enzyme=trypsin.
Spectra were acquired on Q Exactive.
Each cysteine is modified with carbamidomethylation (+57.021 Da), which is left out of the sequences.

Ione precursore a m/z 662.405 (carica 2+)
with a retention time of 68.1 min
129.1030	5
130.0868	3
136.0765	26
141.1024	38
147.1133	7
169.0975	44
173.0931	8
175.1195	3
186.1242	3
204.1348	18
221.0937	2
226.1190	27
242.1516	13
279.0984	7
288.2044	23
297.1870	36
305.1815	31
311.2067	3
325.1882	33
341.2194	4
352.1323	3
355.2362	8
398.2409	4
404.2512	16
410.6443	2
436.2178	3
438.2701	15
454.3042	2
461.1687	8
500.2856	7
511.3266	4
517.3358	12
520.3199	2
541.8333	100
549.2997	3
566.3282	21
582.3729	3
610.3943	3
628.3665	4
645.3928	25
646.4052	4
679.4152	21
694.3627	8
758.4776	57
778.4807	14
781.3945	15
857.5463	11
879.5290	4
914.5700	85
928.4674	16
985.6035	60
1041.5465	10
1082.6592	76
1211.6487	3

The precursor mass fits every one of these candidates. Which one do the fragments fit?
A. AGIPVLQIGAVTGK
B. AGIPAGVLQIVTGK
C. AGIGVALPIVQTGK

Selected: B, AGIPAGVLQIVTGK.

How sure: firm, 99%
Assignments:
- 147.1133: y_1
- 204.1348: y_2
- 305.1815: y_3
- 404.2512: y_4
- 517.3358: y_5
- 645.3928: y_6
- 758.4776: y_7
- 857.5463: y_8
- 914.5700: y_9
- 985.6035: y_10
- 1082.6592: y_11
- 541.8333: y_11(2+)
- 242.1516: b_3
- 566.3282: b_7
- 679.4152: b_8
- 129.1030: y_1-H2O
- 130.0868: y_1-NH3
- 186.1242: y_2-H2O
- 628.3665: y_6-NH3
- 141.1024: internal-PA-CO
- 169.0975: internal-PA
- 226.1190: internal-PAG
- 325.1882: internal-PAGV
- 341.2194: internal-VLQ
- 355.2362: internal-LQI
- 398.2409: internal-GVLQ
- 438.2701: internal-PAGVL
- 454.3042: internal-VLQI
Probably co-isolated: EAYDMYGILFSGHPDLR, 3+, precursor 661.98. Ions: y_1 175.1195, y_2 288.2044, y_4 500.2856, y_6 694.3627, y_7 781.3945, y_8 928.4674, y_9 1041.5465, y_11 1211.6487